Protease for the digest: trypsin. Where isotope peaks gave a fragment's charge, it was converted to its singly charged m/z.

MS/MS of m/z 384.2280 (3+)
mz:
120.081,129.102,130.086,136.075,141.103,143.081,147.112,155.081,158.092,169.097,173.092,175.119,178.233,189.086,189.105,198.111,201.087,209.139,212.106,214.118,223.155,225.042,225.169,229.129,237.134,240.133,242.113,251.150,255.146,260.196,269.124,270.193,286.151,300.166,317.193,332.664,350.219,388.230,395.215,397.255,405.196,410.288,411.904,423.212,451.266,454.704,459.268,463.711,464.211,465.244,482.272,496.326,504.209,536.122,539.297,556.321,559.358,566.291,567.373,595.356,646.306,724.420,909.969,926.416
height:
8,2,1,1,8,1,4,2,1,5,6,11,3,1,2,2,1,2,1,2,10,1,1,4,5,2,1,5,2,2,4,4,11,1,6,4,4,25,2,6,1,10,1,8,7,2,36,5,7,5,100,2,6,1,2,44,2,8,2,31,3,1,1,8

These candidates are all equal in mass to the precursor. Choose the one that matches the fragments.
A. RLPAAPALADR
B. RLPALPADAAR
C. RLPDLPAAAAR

Answer: C
How many b and y ions match? 2 for A, 3 for B and 8 for C.

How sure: confident, 99%
What each peak is:
175.12	y1
317.19	y3
388.23	y4
459.27	y5
556.32	y6
270.19	b2
482.27	b4
595.36	b5
158.09	y1-NH3
229.13	y2-NH3
300.17	y3-NH3
539.30	y6-NH3
350.22	b3-NH3
465.24	b4-NH3
141.10	internal-PA-CO
143.08	internal-AA
169.10	internal-PA
214.12	internal-AAA
240.13	internal-PAA